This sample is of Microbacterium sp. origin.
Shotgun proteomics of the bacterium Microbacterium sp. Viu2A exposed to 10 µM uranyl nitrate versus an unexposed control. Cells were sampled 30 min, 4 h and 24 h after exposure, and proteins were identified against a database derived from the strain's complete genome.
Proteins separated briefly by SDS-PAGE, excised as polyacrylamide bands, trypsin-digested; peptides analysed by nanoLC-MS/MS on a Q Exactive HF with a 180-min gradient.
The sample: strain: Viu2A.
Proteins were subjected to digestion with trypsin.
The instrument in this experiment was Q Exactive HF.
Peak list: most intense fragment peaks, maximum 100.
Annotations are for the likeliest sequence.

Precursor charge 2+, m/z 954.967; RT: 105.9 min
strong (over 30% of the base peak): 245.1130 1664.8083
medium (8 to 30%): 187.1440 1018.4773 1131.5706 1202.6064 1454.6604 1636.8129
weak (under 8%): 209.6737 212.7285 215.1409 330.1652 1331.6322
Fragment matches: 245.1130 (y2 +PE), 1018.4773 (y8), 1131.5706 (y9 +L), 1202.6064 (y10 +A), 1331.6322 (y11 +E), 215.1409 (b2 +TL), 330.1652 (b3 +D), 1454.6604 (b12), 1664.8083 (b14 +PL), 187.1440 (a2), 1636.8129 (a14)
Call: TLDTFEALYRDEPLPE [99%]
Modifications: none
Intensity explained: 95%
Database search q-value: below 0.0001